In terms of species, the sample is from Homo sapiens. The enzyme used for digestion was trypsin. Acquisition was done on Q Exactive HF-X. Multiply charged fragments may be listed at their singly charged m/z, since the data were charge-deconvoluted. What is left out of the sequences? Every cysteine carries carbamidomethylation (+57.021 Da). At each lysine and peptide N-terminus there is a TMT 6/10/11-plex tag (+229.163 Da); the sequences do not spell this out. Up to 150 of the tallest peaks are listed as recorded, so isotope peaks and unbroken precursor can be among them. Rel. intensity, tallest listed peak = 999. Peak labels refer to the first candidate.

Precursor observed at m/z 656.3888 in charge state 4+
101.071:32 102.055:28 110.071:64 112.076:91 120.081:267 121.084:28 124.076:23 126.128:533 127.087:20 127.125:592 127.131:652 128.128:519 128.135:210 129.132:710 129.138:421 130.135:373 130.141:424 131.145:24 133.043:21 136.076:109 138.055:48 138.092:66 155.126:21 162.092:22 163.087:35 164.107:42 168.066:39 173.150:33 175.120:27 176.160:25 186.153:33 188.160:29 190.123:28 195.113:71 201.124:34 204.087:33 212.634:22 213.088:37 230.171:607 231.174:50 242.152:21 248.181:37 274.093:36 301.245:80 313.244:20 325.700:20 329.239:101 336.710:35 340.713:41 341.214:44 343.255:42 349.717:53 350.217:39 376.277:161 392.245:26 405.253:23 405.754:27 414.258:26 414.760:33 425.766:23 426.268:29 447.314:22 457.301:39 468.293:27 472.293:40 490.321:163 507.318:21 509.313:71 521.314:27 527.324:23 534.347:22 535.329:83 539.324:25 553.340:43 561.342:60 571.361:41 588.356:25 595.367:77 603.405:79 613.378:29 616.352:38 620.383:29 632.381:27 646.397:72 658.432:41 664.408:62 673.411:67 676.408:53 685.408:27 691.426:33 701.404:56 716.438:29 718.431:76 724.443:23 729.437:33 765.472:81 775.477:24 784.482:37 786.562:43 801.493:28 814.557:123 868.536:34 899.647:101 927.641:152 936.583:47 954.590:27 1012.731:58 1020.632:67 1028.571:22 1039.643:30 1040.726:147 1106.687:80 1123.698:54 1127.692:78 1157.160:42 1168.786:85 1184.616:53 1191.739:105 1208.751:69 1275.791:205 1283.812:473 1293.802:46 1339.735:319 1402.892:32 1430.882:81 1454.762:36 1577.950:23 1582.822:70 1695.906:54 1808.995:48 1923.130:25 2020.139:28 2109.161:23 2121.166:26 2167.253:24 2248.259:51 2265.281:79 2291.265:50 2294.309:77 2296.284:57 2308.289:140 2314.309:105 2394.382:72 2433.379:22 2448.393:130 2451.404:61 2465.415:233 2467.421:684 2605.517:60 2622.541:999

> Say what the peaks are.
y1 376.277
y2 490.321
y3 603.405
y4 718.431
y9 1339.735
y10 1454.762
y11 1582.822
y12 1695.906
y13 1808.995
y15 2294.309
b1 329.239
b2 457.301
b3 814.557
b4 927.641
b5 1040.726
b6 1168.786
b7 1283.812
b8 1430.882
b9 1577.950
b13 2020.139
y4-NH3 701.404
y7-NH3 1028.571
a1 301.245
a3 786.562
a4 899.647
a5 1012.731
a8 1402.892
prec 2622.541
imm Q 101.071
imm F 120.081
cleaved tag 230.171
tag reporter 126.128
tag reporter 127.125
tag reporter 127.131
tag reporter 128.128
tag reporter 128.135
tag reporter 129.132
tag reporter 129.138
tag reporter 130.135
tag reporter 130.141
tag reporter 131.145
imm F 13C 121.084
cleaved tag 13C 231.174

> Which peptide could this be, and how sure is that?
VQKLLQDFFNGRDLNK
Confidence: secure

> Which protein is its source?
Heat shock 70 kDa protein 1A (HSPA1A, P0DMV8), residues 346 to 361.

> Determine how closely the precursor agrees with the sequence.
Theoretical m/z = 656.3888, thus error = 0.0 ppm.